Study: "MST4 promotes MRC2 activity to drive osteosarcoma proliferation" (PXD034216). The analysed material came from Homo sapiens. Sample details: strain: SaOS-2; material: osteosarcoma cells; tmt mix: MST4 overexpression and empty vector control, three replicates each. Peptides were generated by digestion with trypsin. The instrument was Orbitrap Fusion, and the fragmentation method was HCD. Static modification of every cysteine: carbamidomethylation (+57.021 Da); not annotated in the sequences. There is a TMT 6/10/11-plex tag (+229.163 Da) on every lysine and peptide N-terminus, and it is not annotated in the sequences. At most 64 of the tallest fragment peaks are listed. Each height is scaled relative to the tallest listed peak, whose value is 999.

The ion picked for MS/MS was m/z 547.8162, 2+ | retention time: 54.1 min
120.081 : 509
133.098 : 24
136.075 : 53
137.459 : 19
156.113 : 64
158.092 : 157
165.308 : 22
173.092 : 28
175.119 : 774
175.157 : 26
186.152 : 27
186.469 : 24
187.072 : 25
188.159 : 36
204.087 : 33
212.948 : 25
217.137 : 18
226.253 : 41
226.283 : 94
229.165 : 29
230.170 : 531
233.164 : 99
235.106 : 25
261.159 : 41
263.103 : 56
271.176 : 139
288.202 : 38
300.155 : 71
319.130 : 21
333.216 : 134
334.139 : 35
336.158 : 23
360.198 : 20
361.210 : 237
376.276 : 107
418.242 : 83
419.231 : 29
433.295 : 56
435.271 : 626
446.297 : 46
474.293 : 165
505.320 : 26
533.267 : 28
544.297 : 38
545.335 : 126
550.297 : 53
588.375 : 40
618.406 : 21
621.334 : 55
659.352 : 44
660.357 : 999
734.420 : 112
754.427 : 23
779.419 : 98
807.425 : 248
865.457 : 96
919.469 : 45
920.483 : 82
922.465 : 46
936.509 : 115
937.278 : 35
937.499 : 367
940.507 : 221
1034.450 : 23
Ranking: {"MLADFLR": "95%"}
Modified residues: only the fixed ones | Formula: C47[13C]4H84N11[15N]O12S | Calculated mass: 1093.6157 Da | Explained intensity: 72%
Fragment matches:
120.081: imm(F)
158.092: y1-NH3
175.119: y1
187.072: internal AD
230.170: cleaved tag
233.164: internal FL-CO
235.106: internal DF-CO
261.159: internal FL
263.103: internal DF
271.176: y2-NH3
288.202: y2
300.155: internal LAD
333.216: a1
334.139: internal ADF
361.210: b1
418.242: y3-NH3
435.271: y3
446.297: a2
474.293: b2
533.267: y4-NH3
545.335: b3
550.297: y4
621.334: y5
660.357: b4
734.420: y6
807.425: b5